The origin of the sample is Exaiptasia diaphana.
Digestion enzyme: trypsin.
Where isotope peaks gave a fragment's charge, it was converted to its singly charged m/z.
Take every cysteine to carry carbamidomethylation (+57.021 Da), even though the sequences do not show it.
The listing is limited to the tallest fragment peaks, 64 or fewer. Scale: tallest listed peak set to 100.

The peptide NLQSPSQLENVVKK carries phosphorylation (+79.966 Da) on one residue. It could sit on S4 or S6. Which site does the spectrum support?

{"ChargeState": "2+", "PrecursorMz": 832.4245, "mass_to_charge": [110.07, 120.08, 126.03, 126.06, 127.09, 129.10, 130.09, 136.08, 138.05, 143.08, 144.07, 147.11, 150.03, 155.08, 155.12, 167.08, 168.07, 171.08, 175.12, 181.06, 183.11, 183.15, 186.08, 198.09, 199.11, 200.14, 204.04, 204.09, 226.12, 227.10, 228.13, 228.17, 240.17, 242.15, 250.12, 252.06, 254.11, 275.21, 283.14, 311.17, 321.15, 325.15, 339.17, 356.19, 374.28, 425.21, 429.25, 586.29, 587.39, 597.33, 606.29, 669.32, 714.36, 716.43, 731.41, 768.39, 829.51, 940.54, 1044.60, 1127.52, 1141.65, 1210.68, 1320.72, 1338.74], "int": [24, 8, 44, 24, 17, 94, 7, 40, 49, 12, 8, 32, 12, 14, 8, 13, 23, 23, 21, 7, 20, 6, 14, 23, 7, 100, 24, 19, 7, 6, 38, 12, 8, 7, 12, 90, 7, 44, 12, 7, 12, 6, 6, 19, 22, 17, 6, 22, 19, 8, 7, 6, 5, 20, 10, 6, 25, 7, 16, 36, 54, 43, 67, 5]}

The site that agrees with y9 at 1044.60 and y10 at 1141.65 is S4 and not S6. The site is S4: NLQS[+79.9663]PSQLENVVKK.

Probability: 0.99
What each peak is:
| m/z | ion |
|---|---|
| 129.10 | y1-18 |
| 130.09 | y1-17 |
| 147.11 | y1 |
| 200.14 | a2 |
| 228.13 | b2 |
| 275.21 | y2 |
| 339.17 | b3-17 |
| 356.19 | b3 |
| 374.28 | y3 |
| 425.21 | b4-98 |
| 587.39 | y5 |
| 669.32 | internal PSQLEN |
| 716.43 | y6 |
| 829.51 | y7 |
| 940.54 | y8-17 |
| 1044.60 | y9 |
| 1141.65 | y10 |
| 1210.68 | y11-98 |
| 1338.74 | y12-98 |